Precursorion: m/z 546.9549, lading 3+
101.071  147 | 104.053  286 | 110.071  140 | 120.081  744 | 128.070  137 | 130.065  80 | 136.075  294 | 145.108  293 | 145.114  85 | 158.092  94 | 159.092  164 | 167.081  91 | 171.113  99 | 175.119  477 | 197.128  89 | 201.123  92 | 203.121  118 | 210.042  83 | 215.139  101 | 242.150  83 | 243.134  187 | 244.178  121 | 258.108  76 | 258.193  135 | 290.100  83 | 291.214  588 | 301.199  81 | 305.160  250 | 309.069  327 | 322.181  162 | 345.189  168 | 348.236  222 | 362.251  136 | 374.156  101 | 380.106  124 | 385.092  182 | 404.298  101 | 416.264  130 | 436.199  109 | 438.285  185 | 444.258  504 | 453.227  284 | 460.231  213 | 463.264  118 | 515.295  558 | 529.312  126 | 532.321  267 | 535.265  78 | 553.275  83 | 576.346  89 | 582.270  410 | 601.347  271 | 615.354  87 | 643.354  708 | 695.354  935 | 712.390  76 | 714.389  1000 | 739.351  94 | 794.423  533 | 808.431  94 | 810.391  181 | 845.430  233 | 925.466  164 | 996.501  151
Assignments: 175.119: y1 +R; 453.227: y3 +MF; 582.270: y4 +E; 695.354: y5 +L; 794.423: y6 +V; 925.466: y7 +M; 996.501: y8 +A; 345.189: b2 +(itraq4)-EA; 444.258: b3 +V; 515.295: b4 +A; 643.354: b5 +Q; 714.389: b6 +A; 845.430: b7 +M; 158.092: y1-NH3; 305.160: y2-NH3; 436.199: y3-NH3; 416.264: a3; 615.354: a5; 171.113: internal AV; 215.139: internal LE-CO; 242.150: internal AVA; 243.134: internal LE; 101.071: imm. Q; 104.053: imm. M; 120.081: imm. F; 145.108: intact tag
Match: (itraq4)-EAVAQAMVLEMFR
Reliability: confident, 99%
Mass error: +2.3 ppm
Explained intensity: 61%
Cleavages seen: 10 of 12
Source protein: NLR family member X1 (Nlrx1, Q3TL44)
Organism: Mus musculus
Residues whose order the peaks leave open: E1-A2, M11-F12

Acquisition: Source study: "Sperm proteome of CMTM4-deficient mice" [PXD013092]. The sample was prepared from Mus musculus. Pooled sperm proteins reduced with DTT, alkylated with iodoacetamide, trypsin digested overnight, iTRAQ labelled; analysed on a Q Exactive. Conditions of this sample: material: sperm; itraq mix: Cmtm4 knockout and wild type. The sample was digested using trypsin. What were the spectra measured on? Q Exactive.